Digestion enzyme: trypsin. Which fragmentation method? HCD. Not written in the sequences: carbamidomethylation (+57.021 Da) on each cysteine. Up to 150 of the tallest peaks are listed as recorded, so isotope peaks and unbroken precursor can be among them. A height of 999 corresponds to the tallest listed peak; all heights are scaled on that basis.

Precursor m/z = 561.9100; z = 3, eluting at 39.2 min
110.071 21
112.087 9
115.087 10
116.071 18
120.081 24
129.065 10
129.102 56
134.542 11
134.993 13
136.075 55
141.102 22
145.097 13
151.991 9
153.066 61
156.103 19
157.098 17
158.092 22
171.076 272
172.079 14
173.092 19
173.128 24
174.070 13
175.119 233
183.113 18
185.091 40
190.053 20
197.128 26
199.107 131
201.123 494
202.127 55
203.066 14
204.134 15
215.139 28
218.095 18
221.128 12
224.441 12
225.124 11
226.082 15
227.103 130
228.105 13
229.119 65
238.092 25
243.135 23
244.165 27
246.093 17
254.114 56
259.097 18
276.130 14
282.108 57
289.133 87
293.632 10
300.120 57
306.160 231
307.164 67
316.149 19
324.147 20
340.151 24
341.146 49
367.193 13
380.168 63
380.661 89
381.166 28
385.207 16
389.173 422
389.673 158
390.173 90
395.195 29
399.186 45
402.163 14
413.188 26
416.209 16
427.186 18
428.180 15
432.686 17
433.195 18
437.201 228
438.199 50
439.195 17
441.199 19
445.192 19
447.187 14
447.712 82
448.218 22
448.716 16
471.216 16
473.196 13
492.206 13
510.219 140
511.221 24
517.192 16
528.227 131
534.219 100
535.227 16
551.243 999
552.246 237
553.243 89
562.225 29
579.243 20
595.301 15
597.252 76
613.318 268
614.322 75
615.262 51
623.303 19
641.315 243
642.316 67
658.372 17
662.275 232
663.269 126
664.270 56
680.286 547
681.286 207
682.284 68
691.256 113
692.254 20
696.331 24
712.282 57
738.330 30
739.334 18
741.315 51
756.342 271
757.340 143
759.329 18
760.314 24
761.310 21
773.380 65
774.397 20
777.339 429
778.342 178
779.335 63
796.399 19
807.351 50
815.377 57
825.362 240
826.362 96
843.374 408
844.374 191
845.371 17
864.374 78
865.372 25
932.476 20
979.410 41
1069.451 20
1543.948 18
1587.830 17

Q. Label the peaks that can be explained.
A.
y1 175.119
y2 306.160
y3 437.201
y4 551.243
y5 680.286
y6 777.339
y6 2+ 389.173
y7 864.374
y7 2+ 432.686
b2 229.119
b3 316.149
y1-NH3 158.092
y2-NH3 289.133
y4-NH3 534.219
y5-H2O 662.275
y6-H2O 759.329
y6-NH3 760.314
y6-H2O 2+ 380.168
y6-NH3 2+ 380.661
b4-CH4SO 399.186
b5-CH4SO 528.227
b6-CH4SO 641.315
b7-CH4SO 756.342
b8-CH4SO 843.374
a2 201.123
internal SP-CO 157.098
internal SP 185.091
internal PE-CO 199.107
internal DS 203.066
internal EI-CO 215.139
internal NM-CO 218.095
internal EI-H2O 225.124
internal PE 227.103
internal EI 243.135
internal NM 246.093
internal DSP-H2O 282.108
internal DSP 300.120
internal PEN 341.146
internal M(ox)EI 390.173
internal SPEN 428.180
internal EIDS 445.192
imm(R-NH3) 112.087
a2 iso1 202.127
internal PE iso1 228.105
y2 iso1 307.164
y6-NH3 2+ iso1 381.166
y6 2+ iso1 389.673
y4-NH3 iso1 535.227
y4 iso1 552.246
b6-CH4SO iso1 642.316
y5 iso1 681.286
y5 iso2 682.284
b7-CH4SO iso1 757.340
y6 iso1 778.342
b8-CH4SO iso1 844.374
b8-CH4SO iso2 845.371
y7 iso1 865.372

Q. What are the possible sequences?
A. DISM(ox)EIDSPENMMR (0.90)

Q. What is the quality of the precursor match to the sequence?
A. Compared with the calculated m/z (561.9056), the error amounts to +7.8 ppm.